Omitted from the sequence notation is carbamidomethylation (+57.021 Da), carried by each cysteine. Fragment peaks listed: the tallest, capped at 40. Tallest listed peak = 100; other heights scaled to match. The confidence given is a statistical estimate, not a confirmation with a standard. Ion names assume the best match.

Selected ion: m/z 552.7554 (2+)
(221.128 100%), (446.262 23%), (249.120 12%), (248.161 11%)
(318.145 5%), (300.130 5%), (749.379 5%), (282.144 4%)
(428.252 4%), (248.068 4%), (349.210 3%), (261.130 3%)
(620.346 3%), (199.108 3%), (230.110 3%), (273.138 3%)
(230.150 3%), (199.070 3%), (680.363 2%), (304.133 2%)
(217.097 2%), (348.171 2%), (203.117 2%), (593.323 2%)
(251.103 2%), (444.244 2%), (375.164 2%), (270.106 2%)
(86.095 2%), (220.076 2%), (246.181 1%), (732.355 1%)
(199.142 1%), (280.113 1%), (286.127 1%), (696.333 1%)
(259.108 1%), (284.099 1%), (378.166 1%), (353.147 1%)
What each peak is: -
Proposed peptides: no confident match

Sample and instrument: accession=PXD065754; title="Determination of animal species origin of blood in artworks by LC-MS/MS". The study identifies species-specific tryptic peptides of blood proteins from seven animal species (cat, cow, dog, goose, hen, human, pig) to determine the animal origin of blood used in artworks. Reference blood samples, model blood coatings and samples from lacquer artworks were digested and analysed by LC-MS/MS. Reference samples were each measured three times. Sample details: extract: tryptic peptide digest. Digestion: trypsin. Instrument = timsTOF HT.